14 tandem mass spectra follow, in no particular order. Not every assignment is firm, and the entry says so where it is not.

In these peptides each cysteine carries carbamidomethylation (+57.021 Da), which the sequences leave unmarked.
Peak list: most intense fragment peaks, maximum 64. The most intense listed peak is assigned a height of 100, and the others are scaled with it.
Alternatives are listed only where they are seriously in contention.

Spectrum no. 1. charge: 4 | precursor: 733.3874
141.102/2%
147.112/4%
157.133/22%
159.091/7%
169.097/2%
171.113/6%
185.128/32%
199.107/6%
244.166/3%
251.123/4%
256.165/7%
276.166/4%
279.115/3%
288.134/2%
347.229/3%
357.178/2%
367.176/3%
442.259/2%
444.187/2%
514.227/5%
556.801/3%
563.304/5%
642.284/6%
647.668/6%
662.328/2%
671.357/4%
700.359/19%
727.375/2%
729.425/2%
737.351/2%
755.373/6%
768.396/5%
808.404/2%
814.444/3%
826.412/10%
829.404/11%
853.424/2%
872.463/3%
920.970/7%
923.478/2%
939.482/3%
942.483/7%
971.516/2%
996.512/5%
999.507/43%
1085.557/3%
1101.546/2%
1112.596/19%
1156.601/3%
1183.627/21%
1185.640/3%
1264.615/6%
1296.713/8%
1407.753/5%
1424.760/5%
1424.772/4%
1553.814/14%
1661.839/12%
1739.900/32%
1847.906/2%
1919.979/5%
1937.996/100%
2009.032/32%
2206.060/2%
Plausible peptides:
* KGSELWLGVDALGLNIYEQN(deam)DRLTPK (prob. 70%)
* KGSELWLGVDALGLNIYEQ(deam)NDRLTPK (prob. 15%)
* something unlisted (prob. 15%)
These differ only in where the modification sits.
Protein match: Moesin (MSN, P26038)
Peak assignments for the leading candidate: 147.11 -> y1 +K, 244.17 -> y2 +P, 729.43 -> y6, 1101.55 -> y9 +EQN(deam), 1264.62 -> y10 +Y, 1661.84 -> y14, 923.48 -> y16^2 +AL, 814.44 -> b7, 1085.56 -> b10 +GVD, 1156.60 -> b11 +A, 1553.81 -> b15, 169.10 -> b2-17, 971.52 -> b18-17^2, 159.09 -> imm(W)

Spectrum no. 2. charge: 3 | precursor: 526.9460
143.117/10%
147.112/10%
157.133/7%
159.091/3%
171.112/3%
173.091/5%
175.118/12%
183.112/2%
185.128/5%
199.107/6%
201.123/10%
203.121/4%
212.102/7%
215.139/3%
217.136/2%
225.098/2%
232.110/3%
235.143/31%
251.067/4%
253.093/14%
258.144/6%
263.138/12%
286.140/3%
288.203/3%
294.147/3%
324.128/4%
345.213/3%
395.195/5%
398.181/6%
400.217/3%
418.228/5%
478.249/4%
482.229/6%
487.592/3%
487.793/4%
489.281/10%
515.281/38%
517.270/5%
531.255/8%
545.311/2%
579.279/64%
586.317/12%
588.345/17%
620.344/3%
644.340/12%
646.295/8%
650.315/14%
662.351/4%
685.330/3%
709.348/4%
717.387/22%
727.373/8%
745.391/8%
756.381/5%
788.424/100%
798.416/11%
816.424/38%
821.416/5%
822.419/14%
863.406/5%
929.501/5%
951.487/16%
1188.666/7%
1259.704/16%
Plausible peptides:
* MQK(me)EITALAPSTM(ox)K (prob. 70%)
* MQKE(me)ITALAPSTM(ox)K (prob. 15%)
These differ only in where the modification sits.
Peak assignments for the leading candidate: 147.11 -> y1 +K, 294.15 -> y2 +M(ox), 395.20 -> y3 +T, 482.23 -> y4 +S, 579.28 -> y5 +P, 650.32 -> y6 +A, 531.26 -> b4, 644.34 -> b5 +I, 745.39 -> b6 +T, 816.42 -> b7 +A, 929.50 -> b8 +L, 418.23 -> y4-64, 515.28 -> y5-64, 586.32 -> y6-64, 727.37 -> b6-18, 798.42 -> b7-18, 232.11 -> a2, 286.14 -> int. PST, 400.22 -> int. QK(me)E

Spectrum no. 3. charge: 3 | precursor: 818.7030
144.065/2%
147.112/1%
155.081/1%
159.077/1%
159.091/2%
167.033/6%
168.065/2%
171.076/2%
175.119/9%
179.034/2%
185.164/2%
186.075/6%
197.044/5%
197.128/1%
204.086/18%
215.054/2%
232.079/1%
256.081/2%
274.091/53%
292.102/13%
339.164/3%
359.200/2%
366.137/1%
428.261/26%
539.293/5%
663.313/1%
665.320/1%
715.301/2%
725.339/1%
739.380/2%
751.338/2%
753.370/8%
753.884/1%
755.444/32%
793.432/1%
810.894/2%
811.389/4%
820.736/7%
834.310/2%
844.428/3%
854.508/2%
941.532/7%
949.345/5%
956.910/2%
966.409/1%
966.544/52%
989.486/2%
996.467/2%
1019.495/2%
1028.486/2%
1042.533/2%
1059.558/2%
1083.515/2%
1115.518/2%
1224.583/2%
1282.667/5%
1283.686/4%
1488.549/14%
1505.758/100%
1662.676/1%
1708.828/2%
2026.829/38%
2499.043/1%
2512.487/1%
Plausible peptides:
* RCELCDDGYFGDPLGRN(deam)GPVR (prob. 40%)
* something unlisted (prob. 60%)
Peak assignments: 175.12 -> y1 +R, 428.26 -> y4 +GPV, 966.54 -> y9, 1505.76 -> y14, 753.37 -> y14^2, 810.89 -> y15^2 +D, 834.31 -> b6, 949.35 -> b7 +D, 1488.55 -> b12, 2026.83 -> b17, 739.38 -> y7-17, 155.08 -> int. GP, 197.13 -> int. PV, 539.29 -> int. PLGRN(deam)

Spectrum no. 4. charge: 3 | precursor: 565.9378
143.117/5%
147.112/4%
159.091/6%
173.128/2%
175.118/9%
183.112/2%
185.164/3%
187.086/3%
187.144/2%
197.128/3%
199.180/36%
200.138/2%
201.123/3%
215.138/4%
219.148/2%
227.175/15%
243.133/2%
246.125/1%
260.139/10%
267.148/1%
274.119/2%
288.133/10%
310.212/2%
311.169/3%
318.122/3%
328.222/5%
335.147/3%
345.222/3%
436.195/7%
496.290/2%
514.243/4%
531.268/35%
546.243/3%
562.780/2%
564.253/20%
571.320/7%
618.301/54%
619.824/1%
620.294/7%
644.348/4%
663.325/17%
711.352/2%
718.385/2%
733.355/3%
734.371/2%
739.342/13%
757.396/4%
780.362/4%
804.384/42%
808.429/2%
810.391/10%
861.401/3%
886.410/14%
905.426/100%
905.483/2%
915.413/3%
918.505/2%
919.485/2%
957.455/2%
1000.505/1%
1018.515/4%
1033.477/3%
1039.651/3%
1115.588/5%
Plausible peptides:
* GK(me)MSSYAFFVQTCR (prob. 85%)
* something unlisted (prob. 15%)
Modified residues: methylation on K2; Cleavages seen: 8 of 13; Residues whose order the peaks leave open: G1-K2, M3-A7
Peak assignments: 175.12 -> y1 +R, 335.15 -> y2 +C, 436.20 -> y3 +T, 564.25 -> y4 +Q, 663.33 -> y5 +V, 810.39 -> y6 +F, 957.46 -> y7 +F, 200.14 -> b2 +GK(me), 739.34 -> b7, 886.41 -> b8 +F, 1033.48 -> b9 +F, 318.12 -> y2-17, 546.24 -> y4-18, 274.12 -> y4-17^2, 183.11 -> b2-17, 711.35 -> a7

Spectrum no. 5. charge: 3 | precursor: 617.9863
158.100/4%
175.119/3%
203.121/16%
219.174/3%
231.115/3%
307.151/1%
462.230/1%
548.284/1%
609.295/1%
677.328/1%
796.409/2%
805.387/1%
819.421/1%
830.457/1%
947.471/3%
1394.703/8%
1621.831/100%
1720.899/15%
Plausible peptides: no peptide assigned

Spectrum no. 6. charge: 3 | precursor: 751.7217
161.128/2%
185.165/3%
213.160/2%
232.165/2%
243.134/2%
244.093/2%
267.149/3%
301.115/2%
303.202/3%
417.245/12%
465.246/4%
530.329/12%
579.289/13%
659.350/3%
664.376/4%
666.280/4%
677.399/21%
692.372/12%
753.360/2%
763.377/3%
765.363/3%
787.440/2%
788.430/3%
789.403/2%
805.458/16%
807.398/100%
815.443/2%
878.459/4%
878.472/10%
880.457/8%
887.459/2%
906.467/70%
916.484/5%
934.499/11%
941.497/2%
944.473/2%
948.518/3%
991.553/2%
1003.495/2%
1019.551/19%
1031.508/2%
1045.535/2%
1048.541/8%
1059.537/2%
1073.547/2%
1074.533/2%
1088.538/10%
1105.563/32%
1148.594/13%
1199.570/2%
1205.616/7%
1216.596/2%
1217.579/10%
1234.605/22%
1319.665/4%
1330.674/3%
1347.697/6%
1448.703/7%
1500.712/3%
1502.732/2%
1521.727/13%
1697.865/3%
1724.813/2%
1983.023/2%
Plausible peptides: unassigned

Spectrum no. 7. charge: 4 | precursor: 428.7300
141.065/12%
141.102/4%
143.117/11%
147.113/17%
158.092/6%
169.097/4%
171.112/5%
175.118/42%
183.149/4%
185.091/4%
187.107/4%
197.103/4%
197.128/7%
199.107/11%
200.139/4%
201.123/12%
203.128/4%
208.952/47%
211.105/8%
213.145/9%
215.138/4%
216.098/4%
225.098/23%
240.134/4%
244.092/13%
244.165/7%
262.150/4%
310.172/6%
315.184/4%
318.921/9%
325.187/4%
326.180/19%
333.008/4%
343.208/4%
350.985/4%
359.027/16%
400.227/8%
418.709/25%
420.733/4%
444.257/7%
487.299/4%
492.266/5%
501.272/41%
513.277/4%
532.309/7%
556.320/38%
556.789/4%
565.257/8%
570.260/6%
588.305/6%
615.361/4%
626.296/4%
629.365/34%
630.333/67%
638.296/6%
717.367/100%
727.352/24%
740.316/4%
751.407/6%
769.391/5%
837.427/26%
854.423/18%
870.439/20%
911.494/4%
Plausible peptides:
* TKDGVVEITGK(me)HEER (prob. 85%)
* something unlisted (prob. 15%)
Modified residues: methylation on K11; Cleavages seen: 7 of 14; Protein match: Heat shock protein beta-1 (HSPB1, P04792); Residues whose order the peaks leave open: T1-V5, G10-K11, H12-E14
Peak assignments: 175.12 -> y1 +R, 570.26 -> y4 +HEE, 769.39 -> y6 +GK(me), 870.44 -> y7 +T, 492.27 -> y8^2 +I, 556.79 -> y9^2 +E, 501.27 -> b5, 158.09 -> y1-17

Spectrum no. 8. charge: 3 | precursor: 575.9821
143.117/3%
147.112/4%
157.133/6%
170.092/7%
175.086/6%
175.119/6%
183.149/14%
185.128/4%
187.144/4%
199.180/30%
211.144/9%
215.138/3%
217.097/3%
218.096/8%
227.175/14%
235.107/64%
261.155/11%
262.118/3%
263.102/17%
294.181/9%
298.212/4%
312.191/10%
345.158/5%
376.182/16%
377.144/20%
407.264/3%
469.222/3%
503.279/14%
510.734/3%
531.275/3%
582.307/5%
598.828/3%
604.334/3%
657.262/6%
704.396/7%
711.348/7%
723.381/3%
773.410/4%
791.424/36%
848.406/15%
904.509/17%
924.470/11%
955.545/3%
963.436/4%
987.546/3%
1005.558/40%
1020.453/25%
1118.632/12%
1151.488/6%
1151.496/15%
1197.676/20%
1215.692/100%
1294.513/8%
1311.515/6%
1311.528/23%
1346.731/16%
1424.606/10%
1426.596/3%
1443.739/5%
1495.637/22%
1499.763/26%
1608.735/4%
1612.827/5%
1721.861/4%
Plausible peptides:
* LIYEEK(me)LEASELFK (prob. 25%)
* LIYEE(me)KLEASELFK (prob. 5%)
* something unlisted (prob. 70%)
These differ only in where the modification sits.
Peak assignments for the leading candidate: 147.11 -> y1 +K, 294.18 -> y2 +F, 407.26 -> y3 +L, 604.33 -> y10^2, 1499.76 -> y12 +YE, 227.18 -> b2 +LI, 773.41 -> b6-17, 199.18 -> a2

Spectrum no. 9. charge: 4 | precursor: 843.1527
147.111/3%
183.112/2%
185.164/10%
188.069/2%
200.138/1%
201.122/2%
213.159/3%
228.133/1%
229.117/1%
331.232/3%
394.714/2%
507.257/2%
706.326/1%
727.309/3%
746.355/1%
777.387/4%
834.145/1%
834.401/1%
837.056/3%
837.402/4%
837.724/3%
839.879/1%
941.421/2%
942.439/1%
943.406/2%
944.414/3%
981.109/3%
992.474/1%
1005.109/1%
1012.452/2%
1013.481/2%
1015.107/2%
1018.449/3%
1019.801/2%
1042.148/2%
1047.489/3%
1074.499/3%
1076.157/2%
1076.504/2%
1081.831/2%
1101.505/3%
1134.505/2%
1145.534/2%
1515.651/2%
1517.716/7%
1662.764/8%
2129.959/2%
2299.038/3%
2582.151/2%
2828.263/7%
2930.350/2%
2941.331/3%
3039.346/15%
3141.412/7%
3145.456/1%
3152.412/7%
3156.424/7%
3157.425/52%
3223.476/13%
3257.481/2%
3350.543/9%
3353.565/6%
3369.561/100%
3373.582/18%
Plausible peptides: no peptide assigned

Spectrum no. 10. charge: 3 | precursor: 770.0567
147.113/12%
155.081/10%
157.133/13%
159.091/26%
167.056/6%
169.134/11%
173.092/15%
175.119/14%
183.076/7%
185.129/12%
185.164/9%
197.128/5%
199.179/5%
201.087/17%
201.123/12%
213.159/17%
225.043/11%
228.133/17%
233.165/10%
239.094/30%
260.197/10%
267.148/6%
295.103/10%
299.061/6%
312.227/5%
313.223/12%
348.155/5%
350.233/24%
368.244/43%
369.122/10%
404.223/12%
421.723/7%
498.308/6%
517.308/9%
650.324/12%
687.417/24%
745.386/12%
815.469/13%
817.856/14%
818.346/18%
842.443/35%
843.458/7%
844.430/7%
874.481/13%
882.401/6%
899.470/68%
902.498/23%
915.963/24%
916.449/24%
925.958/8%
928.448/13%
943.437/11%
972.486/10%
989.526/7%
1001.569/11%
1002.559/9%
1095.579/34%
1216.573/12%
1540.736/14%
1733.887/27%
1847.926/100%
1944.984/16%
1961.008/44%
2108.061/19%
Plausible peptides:
* EAFLNTE(me)DKGDSLDSVEALIK (prob. 20%)
* EAFLNTEDK(me)GDSLDSVEALIK (prob. 10%)
* something unlisted (prob. 70%)
These differ only in where the modification sits.
Peak assignments for the leading candidate: 147.11 -> y1 +K, 260.20 -> y2 +I, 874.48 -> y8, 745.39 -> y14^2, 1733.89 -> y16 +TE(me), 1847.93 -> y17 +N, 1961.01 -> y18 +L, 2108.06 -> y19 +F, 201.09 -> b2 +EA, 348.16 -> b3 +F, 972.49 -> y18-17^2, 183.08 -> b2-18, 173.09 -> a2

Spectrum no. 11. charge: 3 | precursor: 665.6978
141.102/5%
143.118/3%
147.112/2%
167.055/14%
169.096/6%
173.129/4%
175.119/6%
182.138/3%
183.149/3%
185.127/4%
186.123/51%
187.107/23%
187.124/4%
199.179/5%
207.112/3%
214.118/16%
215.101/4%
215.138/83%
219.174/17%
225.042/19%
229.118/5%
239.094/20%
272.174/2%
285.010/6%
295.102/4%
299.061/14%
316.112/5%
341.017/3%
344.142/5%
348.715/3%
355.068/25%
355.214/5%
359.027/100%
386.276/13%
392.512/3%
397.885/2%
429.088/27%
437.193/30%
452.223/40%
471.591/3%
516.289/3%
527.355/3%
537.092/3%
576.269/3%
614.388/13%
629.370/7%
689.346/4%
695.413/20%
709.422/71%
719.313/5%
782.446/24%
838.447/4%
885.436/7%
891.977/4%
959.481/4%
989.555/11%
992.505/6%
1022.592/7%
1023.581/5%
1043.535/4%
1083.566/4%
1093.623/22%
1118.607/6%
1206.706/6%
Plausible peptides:
* NVFDEAILAALEPPEPK(me)K (prob. 35%)
* something unlisted (prob. 65%)
Peak assignments: 147.11 -> y1 +K, 386.28 -> y3 +PK(me), 709.42 -> y6 +PPE, 355.21 -> y6^2, 1022.59 -> y9 +ALE, 1093.62 -> y10 +A, 1206.71 -> y11 +L, 214.12 -> b2 +NV, 185.13 -> y3-17^2, 885.44 -> b8-17, 186.12 -> a2, 316.11 -> int. DEA, 187.12 -> a2 13C

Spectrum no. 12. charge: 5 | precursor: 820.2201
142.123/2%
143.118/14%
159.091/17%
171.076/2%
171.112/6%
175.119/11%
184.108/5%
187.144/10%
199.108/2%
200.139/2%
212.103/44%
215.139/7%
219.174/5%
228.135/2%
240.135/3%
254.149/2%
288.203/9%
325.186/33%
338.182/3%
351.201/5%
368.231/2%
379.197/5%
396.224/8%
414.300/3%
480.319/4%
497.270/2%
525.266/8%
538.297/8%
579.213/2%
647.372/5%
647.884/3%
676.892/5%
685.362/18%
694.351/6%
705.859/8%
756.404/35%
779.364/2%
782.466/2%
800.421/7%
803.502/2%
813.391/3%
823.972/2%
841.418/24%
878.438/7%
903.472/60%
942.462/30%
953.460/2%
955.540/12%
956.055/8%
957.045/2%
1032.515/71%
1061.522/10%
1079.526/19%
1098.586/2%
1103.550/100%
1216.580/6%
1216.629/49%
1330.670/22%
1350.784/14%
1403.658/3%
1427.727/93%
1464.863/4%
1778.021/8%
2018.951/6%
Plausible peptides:
* GILTLK(me)YPIE(me)HGIVTNWDDMEKIWHHTFYNELR (prob. 35%)
* something unlisted (prob. 65%)
Peak assignments: 175.12 -> y1 +R, 288.20 -> y2 +L, 694.35 -> y5 +YNE, 841.42 -> y6 +F, 942.46 -> y7 +T, 1079.53 -> y8 +H, 1216.58 -> y9 +H, 2018.95 -> y15, 171.11 -> b2 +GI, 803.50 -> b7, 1350.78 -> b12, 1778.02 -> b16, 1061.52 -> y8-18, 878.44 -> y13-17^2, 480.32 -> b5-18, 823.97 -> b15-17^2, 143.12 -> a2, 159.09 -> imm(W)

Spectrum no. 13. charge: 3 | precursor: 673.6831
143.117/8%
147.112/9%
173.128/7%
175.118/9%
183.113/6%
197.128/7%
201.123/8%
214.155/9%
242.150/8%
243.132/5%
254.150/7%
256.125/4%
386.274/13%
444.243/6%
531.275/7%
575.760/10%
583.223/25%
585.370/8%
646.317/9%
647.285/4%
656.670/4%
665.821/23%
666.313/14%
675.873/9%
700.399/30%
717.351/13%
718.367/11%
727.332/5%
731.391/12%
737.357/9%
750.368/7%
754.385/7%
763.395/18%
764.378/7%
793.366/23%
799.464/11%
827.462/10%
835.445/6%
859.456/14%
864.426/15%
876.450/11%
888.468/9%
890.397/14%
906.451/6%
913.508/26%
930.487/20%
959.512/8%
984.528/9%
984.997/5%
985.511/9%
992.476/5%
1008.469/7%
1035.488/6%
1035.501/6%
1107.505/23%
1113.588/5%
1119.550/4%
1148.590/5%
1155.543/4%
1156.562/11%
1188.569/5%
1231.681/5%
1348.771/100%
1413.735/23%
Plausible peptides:
* GECHVPILEANVDAQPK(me)K (prob. 85%)
* something unlisted (prob. 15%)
Modified residues: methylation on K17; Cleavages seen: 10 of 17; Protein match: Complement factor H-related protein 5 (CFHR5, Q9BXR6); Residues whose order the peaks leave open: G1-V5, P6-I7, A14-Q15, P16-K17
Peak assignments: 147.11 -> y1 +K, 386.27 -> y3 +PK(me), 585.37 -> y5 +AQ, 700.40 -> y6 +D, 799.46 -> y7 +V, 913.51 -> y8 +N, 1113.59 -> y10 +EA, 583.22 -> b5, 793.37 -> b7 +PI, 906.45 -> b8 +L, 1035.49 -> b9 +E

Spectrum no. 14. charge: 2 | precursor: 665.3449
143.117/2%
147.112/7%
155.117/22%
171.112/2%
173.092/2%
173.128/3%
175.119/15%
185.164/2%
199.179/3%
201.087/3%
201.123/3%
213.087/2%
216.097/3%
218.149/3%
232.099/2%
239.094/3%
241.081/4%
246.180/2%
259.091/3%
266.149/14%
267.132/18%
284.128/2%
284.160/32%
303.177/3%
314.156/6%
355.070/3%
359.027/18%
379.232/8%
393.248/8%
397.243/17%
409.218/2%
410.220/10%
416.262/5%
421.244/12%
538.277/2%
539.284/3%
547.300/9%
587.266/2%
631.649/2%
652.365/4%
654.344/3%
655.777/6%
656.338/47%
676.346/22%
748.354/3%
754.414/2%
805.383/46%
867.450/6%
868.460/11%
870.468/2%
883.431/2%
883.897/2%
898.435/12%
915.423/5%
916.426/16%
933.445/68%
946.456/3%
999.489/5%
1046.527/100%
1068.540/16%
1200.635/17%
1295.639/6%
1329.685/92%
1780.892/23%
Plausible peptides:
* (+26)-EKLQEEMLQR (prob. 50%)
* something unlisted (prob. 50%)
Peak assignments: 175.12 -> y1 +R, 303.18 -> y2 +Q, 416.26 -> y3 +L, 547.30 -> y4 +M, 676.35 -> y5 +E, 805.38 -> y6 +E, 933.45 -> y7 +Q, 1046.53 -> y8 +L, 284.16 -> b2 +(+26)-EK, 397.24 -> b3 +L, 654.34 -> b5 +QE, 915.42 -> y7-18, 916.43 -> y7-17, 266.15 -> b2-18, 267.13 -> b2-17, 379.23 -> b3-18, 656.34 -> precursor-18^2, 1329.69 -> precursor, 241.08 -> int. EE-18, 259.09 -> int. EE

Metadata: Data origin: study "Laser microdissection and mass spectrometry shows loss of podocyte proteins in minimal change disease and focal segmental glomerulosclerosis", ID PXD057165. Organism of origin: Homo sapiens. The peptides come from proteins digested with trypsin. Acquired on Q Exactive.